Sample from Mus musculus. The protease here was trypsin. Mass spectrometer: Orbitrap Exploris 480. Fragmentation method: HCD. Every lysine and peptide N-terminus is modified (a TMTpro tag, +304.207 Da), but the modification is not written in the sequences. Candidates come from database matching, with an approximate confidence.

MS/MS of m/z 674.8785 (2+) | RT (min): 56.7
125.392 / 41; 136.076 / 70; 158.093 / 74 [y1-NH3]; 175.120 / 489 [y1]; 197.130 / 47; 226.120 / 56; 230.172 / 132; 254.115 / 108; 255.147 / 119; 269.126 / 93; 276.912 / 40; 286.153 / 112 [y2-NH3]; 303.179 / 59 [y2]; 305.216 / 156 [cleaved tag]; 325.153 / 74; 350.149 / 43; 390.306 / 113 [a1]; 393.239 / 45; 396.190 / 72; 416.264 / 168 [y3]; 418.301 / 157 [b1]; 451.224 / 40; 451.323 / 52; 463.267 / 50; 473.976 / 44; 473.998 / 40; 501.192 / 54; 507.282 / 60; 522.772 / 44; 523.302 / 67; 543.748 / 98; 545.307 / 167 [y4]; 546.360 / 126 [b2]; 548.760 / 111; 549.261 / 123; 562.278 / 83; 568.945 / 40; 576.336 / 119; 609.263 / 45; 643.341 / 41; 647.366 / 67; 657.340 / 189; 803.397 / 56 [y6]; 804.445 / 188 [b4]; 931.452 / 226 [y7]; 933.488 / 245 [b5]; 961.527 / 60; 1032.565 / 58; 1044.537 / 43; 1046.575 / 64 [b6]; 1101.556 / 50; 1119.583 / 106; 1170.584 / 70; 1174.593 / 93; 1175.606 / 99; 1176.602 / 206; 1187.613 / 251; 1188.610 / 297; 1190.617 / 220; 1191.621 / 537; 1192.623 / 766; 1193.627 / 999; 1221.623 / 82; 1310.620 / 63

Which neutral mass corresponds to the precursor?
1347.742 Da, found by subtracting 1.00728 from the m/z and multiplying the difference by 2.

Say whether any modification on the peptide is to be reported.
No.

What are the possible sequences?
1. IQEEELQR: confident

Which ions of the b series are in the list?
b1, b2, b4, b5 and b6.

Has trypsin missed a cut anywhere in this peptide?
None present.

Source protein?
StAR-related lipid transfer protein 7, mitochondrial (Stard7, Q8R1R3), residues 93 to 100.

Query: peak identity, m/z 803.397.
You are looking at y6 at m/z 803.397, which corresponds to the last 6 residues (EEELQR), charge 1+.